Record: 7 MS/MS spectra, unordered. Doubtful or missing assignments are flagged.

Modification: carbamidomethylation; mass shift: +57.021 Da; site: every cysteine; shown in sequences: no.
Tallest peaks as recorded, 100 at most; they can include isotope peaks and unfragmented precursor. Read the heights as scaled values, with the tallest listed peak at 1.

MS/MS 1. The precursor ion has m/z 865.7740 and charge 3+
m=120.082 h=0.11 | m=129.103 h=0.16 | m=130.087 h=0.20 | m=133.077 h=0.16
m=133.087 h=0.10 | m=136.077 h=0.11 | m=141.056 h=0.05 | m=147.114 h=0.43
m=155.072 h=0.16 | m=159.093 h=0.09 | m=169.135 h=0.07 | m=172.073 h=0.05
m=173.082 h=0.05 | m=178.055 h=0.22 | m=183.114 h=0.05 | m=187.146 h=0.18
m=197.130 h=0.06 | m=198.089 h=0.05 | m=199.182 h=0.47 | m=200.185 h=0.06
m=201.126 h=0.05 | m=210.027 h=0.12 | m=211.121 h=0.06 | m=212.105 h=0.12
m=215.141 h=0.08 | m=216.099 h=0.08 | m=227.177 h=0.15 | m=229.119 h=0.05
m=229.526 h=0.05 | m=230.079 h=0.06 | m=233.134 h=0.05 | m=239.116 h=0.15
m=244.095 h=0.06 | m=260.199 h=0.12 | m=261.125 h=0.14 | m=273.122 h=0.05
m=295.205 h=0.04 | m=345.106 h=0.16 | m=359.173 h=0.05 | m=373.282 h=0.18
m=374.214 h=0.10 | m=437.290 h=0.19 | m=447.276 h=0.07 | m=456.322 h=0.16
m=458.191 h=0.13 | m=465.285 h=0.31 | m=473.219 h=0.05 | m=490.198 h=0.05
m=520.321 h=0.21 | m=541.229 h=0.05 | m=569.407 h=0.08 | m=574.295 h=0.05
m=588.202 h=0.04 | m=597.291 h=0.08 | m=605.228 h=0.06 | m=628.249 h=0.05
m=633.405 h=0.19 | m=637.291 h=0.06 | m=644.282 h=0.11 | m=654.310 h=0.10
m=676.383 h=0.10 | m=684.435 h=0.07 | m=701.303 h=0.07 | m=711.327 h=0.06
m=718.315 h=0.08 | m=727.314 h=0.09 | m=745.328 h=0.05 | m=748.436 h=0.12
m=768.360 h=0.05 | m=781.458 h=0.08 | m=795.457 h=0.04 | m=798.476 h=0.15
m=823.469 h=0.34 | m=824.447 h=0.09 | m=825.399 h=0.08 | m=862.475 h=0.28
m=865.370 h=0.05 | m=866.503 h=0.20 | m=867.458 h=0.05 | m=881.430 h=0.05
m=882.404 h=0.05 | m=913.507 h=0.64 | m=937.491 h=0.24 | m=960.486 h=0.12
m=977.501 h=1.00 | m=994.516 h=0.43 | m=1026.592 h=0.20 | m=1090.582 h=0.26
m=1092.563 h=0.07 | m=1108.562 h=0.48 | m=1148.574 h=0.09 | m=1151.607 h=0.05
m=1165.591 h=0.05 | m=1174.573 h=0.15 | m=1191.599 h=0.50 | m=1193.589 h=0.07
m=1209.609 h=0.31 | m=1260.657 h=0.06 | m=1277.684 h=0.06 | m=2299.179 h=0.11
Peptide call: NGHKVTCLPWNDEPLAAETSLLK via the M+2 peak
Certainty: 35%
Ion assignments: 129.103 [y1-H2O], 130.087 [y1-NH3], 147.114 [y1], 155.072 [b3²⁺], 159.093 [Imm-W], 172.073 [b2], 187.146 [y3²⁺], 260.199 [y2], 373.282 [y3], 597.291 [b10²⁺], 881.430 [b15²⁺], 1193.589 [b10]

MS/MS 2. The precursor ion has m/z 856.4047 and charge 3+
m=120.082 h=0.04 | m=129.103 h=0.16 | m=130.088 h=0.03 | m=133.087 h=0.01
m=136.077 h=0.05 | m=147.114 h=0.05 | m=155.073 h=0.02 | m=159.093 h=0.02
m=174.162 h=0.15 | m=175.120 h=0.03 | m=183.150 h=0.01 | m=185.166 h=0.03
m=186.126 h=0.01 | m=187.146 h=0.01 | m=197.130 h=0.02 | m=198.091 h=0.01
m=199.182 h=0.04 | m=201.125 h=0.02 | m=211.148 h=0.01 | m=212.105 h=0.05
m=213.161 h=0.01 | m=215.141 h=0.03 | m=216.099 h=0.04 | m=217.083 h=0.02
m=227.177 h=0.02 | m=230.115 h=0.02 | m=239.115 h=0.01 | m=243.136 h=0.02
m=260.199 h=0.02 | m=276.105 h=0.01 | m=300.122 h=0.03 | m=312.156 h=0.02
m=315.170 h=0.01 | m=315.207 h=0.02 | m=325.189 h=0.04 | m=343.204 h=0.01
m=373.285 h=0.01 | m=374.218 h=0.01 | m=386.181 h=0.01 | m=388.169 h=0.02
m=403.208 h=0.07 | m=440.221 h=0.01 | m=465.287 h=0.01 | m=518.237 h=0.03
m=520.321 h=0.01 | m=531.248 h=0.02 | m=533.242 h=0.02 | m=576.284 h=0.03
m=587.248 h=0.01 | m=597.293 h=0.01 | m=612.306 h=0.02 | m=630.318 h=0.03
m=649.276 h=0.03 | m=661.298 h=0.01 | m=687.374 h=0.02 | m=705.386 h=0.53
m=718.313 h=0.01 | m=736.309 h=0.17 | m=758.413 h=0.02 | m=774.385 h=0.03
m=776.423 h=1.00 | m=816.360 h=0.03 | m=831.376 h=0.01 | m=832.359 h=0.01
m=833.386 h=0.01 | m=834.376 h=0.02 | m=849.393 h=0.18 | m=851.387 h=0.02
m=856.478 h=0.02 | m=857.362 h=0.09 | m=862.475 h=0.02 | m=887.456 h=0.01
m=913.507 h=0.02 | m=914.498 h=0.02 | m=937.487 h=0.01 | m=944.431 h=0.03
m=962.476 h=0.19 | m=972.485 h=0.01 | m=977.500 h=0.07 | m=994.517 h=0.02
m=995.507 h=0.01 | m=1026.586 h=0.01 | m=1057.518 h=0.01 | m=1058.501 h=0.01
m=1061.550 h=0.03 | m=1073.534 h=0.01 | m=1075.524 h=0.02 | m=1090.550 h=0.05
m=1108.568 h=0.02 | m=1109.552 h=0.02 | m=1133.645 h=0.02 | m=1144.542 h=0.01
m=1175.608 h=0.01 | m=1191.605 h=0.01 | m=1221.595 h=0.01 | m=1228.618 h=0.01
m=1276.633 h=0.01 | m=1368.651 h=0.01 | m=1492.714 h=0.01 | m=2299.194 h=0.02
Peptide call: ELSQM(+15.99)QTQISETNVILSMDNNR
Certainty: 99%
PTMs: oxidation on M5
Calculated mass: 2566.2003 Da
Mass error: -3.1 ppm
Protein's organism: Homo sapiens
Ion assignments: 175.120 [y1], 215.141 [a2], 243.136 [b2], 312.156 [b3-H2O], 315.170 [internal TNV], 386.181 [y3-NH3], 403.208 [y3], 440.221 [b4-H2O], 518.237 [y4], 587.248 [b5-H2O], 630.318 [y11-NH3²⁺], 649.276 [y5], 736.309 [y6], 816.360 [b7-H2O], 831.376 [y7-H2O], 832.359 [y7-NH3], 834.376 [b7], 849.393 [y7], 944.431 [b8-H2O], 962.476 [y8], 1057.518 [b9-H2O], 1058.501 [b9-NH3], 1061.550 [y9], 1075.524 [b9], 1144.542 [b10-H2O], 1276.633 [y11], 1492.714 [y13]

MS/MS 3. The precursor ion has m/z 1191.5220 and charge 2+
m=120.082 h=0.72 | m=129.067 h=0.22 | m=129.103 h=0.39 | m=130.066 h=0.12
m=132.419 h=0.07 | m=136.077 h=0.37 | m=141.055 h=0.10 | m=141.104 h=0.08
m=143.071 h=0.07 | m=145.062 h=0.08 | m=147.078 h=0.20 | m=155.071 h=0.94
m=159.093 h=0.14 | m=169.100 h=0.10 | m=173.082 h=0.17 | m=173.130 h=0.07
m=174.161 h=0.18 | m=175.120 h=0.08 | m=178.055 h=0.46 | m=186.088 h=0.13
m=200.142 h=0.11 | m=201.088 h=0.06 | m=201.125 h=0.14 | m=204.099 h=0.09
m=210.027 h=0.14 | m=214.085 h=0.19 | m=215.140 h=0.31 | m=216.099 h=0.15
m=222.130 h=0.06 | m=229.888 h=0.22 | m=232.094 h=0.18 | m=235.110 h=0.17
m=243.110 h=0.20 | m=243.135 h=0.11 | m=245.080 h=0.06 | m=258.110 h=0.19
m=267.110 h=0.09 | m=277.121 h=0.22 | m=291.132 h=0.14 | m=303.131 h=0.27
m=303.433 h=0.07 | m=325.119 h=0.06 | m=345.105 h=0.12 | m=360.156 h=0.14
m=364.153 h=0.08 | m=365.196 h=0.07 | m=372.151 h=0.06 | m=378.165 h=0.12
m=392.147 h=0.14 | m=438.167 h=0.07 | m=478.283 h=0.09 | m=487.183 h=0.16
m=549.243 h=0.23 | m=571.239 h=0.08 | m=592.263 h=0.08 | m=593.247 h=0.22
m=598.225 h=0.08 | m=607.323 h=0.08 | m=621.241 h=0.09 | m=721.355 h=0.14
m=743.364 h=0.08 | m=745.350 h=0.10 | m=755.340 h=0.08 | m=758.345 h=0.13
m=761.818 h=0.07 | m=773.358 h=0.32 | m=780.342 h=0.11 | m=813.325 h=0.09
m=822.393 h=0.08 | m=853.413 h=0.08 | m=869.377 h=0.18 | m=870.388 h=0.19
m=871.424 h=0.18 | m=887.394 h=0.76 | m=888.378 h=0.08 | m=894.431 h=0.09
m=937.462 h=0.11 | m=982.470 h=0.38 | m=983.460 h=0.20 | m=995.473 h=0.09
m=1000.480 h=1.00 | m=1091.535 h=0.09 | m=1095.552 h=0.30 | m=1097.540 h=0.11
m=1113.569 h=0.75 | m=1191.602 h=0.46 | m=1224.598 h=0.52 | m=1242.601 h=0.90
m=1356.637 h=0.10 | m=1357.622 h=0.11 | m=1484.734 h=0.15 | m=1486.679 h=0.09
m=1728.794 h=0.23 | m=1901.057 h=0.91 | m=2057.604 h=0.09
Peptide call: EIETYHNLLEGGQEDFESSGAG
Certainty: 99%
PTMs: none
Calculated mass: 2381.0295 Da
Mass error: -0.0 ppm
Protein's organism: Homo sapiens
Ion assignments: 120.082 [Imm-F], 129.067 [y2-H2O], 136.077 [Imm-Y], 145.062 [internal SG], 147.078 [y2], 186.088 [y3-H2O], 204.099 [y3], 214.085 [internal SSG-H2O], 215.140 [a2], 216.099 [internal SGA], 232.094 [internal SSG], 243.110 [internal GGQ], 243.135 [b2], 245.080 [internal ED], 258.110 [internal QE], 277.121 [internal FE], 291.132 [y4], 303.131 [internal SSGA], 360.156 [y5-H2O], 364.153 [internal FES], 365.196 [internal HNL], 378.165 [y5], 392.147 [internal EDF], 478.283 [internal HNLL], 755.340 [b6-H2O], 773.358 [b6], 869.377 [b7-H2O], 870.388 [b7-H2O 13C], 887.394 [b7], 982.470 [b8-H2O], 983.460 [b8-NH3], 1000.480 [b8], 1095.552 [b9-H2O], 1113.569 [b9], 1224.598 [b10-H2O], 1242.601 [b10], 1728.794 [b15]

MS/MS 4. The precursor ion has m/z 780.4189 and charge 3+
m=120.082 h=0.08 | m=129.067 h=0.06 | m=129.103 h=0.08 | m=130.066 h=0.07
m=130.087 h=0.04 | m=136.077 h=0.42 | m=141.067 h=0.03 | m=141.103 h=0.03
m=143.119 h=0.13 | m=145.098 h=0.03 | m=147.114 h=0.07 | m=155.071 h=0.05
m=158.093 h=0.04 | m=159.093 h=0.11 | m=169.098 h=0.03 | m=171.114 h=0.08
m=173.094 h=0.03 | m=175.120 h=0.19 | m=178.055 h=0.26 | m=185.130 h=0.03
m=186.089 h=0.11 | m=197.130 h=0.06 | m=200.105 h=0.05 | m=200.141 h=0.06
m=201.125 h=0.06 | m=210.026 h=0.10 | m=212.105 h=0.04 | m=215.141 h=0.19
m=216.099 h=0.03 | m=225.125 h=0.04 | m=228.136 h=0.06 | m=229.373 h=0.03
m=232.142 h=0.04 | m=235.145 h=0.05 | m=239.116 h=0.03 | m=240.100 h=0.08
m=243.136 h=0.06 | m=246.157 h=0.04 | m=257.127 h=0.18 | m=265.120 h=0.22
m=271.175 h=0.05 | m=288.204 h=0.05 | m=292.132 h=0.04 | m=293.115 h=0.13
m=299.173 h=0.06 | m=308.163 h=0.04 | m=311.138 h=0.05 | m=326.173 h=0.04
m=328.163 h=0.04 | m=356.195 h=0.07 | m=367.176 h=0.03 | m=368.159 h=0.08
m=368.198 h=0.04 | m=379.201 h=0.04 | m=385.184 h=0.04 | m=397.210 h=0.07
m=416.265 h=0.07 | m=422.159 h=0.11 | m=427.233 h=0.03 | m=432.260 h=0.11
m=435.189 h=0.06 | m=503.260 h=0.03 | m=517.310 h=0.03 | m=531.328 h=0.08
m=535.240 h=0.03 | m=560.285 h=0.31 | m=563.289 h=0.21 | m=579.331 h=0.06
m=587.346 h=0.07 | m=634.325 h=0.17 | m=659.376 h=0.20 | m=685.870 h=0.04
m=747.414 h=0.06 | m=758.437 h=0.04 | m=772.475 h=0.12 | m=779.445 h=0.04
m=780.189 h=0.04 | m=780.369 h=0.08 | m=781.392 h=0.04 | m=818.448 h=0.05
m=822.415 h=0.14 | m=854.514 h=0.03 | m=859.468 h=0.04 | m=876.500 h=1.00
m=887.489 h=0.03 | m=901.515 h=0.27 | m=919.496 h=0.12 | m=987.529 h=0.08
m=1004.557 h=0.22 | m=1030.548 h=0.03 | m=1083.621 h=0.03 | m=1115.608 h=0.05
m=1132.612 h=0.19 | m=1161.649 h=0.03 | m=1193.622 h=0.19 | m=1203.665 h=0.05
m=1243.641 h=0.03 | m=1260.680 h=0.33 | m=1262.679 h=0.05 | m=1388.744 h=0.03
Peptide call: unidentified

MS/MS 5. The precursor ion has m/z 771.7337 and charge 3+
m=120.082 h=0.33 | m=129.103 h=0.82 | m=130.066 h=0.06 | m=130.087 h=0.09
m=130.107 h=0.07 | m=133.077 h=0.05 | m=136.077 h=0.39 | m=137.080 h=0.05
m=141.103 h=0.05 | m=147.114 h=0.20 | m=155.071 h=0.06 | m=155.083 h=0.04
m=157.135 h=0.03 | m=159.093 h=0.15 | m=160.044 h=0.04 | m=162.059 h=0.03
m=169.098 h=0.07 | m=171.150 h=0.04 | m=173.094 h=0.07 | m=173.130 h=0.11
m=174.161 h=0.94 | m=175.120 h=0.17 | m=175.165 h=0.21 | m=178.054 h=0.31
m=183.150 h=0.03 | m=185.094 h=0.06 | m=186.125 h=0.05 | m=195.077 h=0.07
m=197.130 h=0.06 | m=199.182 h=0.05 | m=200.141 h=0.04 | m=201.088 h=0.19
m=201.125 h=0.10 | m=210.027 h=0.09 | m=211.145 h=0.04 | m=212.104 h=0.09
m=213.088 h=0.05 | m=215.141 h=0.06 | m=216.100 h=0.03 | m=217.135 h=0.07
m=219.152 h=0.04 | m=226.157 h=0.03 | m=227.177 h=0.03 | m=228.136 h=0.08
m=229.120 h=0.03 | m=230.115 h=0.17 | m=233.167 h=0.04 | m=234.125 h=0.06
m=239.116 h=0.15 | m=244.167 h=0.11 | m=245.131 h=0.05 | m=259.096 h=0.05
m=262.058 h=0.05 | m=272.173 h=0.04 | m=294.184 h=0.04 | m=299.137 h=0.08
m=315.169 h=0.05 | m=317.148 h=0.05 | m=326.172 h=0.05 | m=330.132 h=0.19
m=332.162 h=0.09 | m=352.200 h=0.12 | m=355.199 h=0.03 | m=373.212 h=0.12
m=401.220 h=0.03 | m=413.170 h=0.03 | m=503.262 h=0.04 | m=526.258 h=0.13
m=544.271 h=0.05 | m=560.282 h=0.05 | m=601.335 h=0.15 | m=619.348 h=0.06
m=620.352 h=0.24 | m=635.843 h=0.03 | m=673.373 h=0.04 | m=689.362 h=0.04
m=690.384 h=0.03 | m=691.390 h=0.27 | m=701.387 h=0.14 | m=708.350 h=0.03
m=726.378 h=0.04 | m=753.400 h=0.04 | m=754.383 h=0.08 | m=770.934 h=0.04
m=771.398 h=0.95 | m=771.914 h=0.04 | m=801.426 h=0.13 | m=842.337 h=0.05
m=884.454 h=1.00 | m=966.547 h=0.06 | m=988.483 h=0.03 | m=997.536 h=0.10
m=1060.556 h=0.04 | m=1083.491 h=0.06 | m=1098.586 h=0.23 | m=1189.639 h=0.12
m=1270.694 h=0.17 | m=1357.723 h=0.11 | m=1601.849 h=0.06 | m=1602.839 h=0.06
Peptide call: TQSLNPAPFSPLTAQQMKPEK
Certainty: 90%
PTMs: none
Calculated mass: 2312.1835 Da
Mass error: -1.8 ppm
Protein's organism: Homo sapiens
Ion assignments: 120.082 [Imm-F], 129.103 [y1-H2O], 130.087 [y1-NH3], 130.107 [y1-H2O 13C], 147.114 [y1], 212.104 [b2-H2O], 213.088 [b2-NH3], 230.115 [b2], 299.137 [b3-H2O], 317.148 [b3], 355.199 [y3-H2O], 373.212 [y3], 544.271 [b5], 635.843 [y11²⁺], 801.426 [y14²⁺], 1060.556 [y9], 1270.694 [y11], 1357.723 [y12], 1601.849 [y14], 1602.839 [y14 13C]

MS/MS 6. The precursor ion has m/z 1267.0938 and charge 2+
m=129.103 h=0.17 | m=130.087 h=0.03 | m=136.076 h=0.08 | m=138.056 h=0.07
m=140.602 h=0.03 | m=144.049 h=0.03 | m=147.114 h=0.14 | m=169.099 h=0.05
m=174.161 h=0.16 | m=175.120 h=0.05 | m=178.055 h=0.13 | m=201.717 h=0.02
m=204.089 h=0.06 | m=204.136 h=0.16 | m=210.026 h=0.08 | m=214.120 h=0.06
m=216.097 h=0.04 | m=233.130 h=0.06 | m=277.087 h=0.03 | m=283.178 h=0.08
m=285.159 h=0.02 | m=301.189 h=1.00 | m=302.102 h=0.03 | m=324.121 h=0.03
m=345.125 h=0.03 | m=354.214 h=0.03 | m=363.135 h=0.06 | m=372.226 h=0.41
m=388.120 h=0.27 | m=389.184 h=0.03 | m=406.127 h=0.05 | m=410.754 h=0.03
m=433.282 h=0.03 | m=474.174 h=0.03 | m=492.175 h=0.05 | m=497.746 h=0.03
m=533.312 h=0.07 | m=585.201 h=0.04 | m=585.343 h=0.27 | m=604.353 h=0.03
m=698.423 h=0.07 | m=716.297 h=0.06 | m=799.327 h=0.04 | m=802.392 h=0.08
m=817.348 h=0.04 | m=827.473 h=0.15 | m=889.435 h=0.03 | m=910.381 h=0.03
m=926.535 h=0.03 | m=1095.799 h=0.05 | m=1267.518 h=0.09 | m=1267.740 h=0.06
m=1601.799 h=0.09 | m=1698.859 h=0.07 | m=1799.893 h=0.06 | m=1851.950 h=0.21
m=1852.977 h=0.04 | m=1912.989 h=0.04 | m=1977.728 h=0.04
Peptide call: EEM(+15.99)SQLTGQN(+0.98)SGDVNVEINVAPGK
Certainty: 45%
Alternatives: EEM(+15.99)SQLTGQNSGDVN(+0.98)VEINVAPGK - 40%; EEM(+15.99)SQLTGQ(+0.98)NSGDVNVEINVAPGK - 10%
Protein's organism: Homo sapiens
Ion assignments under the best match: 129.103 [y1-H2O], 130.087 [y1-NH3], 147.114 [y1], 169.099 [internal AP], 204.136 [y2], 214.120 [internal VN], 277.087 [internal EM(+15.99)], 283.178 [y3-H2O], 285.159 [internal NVA], 301.189 [y3], 345.125 [internal M(+15.99)SQ-H2O], 354.214 [y4-H2O], 363.135 [internal M(+15.99)SQ], 372.226 [y4], 388.120 [b3-H2O], 406.127 [b3], 585.343 [y6], 698.423 [y7], 716.297 [b6-H2O], 817.348 [b7-H2O], 827.473 [y8], 926.535 [y9], 1698.859 [y17], 1799.893 [y18], 1912.989 [y19]

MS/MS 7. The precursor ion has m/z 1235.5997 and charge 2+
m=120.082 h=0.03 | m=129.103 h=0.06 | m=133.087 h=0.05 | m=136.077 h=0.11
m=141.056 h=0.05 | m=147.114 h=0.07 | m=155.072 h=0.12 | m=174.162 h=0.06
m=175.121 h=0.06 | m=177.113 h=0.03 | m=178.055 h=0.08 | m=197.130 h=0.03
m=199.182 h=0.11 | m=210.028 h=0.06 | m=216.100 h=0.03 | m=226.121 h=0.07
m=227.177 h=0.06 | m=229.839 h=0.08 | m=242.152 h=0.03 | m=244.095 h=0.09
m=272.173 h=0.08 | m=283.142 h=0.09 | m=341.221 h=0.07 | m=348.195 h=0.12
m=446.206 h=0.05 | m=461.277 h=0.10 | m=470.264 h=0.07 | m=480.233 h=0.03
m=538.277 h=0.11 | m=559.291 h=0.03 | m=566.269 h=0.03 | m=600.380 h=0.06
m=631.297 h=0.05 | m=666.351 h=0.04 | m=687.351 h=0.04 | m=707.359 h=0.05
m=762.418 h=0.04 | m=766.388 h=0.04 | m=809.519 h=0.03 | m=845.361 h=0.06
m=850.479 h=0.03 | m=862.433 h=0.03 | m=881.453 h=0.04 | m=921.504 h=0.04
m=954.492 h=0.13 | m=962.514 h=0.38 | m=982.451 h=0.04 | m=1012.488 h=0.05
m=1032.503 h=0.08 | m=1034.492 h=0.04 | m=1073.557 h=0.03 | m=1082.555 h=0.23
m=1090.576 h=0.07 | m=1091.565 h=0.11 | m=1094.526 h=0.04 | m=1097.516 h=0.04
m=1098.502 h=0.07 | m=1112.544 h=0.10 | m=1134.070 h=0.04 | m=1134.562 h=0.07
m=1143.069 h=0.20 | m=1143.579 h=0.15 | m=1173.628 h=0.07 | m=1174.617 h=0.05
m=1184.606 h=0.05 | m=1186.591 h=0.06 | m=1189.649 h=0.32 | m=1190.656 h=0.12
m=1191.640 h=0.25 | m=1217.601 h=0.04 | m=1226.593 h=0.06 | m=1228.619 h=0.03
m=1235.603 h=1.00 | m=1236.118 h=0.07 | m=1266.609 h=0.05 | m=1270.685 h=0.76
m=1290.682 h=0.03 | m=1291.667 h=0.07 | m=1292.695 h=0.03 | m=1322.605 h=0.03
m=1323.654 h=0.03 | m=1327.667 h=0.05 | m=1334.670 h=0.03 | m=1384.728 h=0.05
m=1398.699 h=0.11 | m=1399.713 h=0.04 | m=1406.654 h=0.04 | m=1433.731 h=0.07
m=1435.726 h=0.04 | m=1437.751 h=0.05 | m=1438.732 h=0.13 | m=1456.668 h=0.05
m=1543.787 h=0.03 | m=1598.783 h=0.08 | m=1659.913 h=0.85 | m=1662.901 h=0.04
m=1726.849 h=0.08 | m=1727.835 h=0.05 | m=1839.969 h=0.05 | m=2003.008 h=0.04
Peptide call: NAPGQYIQCFTVQ(+0.98)PVLDEHPR
Certainty: 70%
Alternatives: NAPGQYIQ(+0.98)CFTVQPVLDEHPR - 15%
Protein's organism: Homo sapiens
Ion assignments under the best match: 120.082 [Imm-F], 136.077 [Imm-Y], 175.121 [y1], 226.121 [internal APG], 272.173 [y2], 283.142 [b3], 348.195 [internal FTV], 446.206 [internal PGQY], 538.277 [y4], 559.291 [internal PGQYI], 631.297 [b6], 687.351 [internal PGQYIQ], 766.388 [y6], 962.514 [y8], 1073.557 [y9-H2O], 1091.565 [y9], 1094.526 [y18²⁺], 1134.070 [y19-H2O²⁺], 1134.562 [y19-NH3²⁺], 1143.069 [y19²⁺], 1143.579 [y19²⁺ 13C], 1226.593 [parent-H2O²⁺], 1235.603 [parent²⁺], 1291.667 [y11], 1438.732 [y12], 1598.783 [y13], 1726.849 [y14], 2003.008 [y16]

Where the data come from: Sample organism: Homo sapiens. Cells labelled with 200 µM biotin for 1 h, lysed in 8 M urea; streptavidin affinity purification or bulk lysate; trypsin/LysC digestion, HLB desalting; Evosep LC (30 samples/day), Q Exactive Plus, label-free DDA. Proteolytic enzyme: trypsin. Fragment m/z values are singly charged equivalents where a charge could be assigned, and as recorded otherwise.